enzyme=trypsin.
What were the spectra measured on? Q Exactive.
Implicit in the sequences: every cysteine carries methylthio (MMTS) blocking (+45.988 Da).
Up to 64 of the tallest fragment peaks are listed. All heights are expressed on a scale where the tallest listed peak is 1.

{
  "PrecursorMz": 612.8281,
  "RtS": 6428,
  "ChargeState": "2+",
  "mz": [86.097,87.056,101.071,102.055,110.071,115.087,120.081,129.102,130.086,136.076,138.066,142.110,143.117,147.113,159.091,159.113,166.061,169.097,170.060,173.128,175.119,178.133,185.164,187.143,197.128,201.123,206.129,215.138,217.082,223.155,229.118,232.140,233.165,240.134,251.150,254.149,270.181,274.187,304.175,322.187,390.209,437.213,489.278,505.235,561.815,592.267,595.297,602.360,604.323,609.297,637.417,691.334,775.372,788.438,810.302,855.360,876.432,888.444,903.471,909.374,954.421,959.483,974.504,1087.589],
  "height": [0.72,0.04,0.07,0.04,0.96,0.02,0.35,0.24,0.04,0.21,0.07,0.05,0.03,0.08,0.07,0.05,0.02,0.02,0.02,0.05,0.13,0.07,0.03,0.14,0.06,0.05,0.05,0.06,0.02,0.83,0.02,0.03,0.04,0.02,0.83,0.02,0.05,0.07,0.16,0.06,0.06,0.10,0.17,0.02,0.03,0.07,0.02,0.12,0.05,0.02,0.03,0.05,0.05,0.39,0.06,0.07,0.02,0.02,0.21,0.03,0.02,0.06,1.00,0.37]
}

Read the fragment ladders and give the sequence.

Converting the precursor at m/z 612.8281 (2+) to neutral mass gives 1223.642 Da.

The y series goes from the C-terminus, and its starting value is water plus a proton (19.018):
y1 175.119: +156.101 = R
y2 232.140: +57.021 = G
y? 489.278: +257.138 = a mass that would fit E + K, or R + T
y? 602.360: +113.082 = L/I
y? 788.438: +186.078 = W
y? 903.471: +115.033 = D
y? 974.504: +71.033 = A
y? 1087.589: +113.085 = L/I
The last y ion falls 137.06 short of MH+, which corresponds to H

The b ions, taken from the N-terminus, build up from a proton (1.007):
b2 251.150: +250.143 = a mass that would fit H + L/I
b3 322.187: +71.037 = A
b4 437.213: +115.026 = D

Reading, N- to C-terminus: HLADWL<gap 257.138>GR (unresolved stretches are given as masses). Any L could be I.

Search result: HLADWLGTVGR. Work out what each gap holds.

GTV accounts for the 257.138 gap (calc. 257.138).
Whole peptide: calculated 1223.641 Da, measured 1223.642.

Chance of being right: 0.99
Peaks accounted for: 86.097 is imm. L/I; 110.071 is imm. H; 159.091 is imm. W; 173.128 is internal TV-CO; 175.119 is y1; 201.123 is internal TV; 223.155 is a2; 232.140 is y2; 251.150 is b2; 304.175 is b3-H2O; 322.187 is b3; 437.213 is b4; 489.278 is y5; 602.360 is y6; 788.438 is y7; 876.432 is b8-H2O; 903.471 is y8; 974.504 is y9; 1087.589 is y10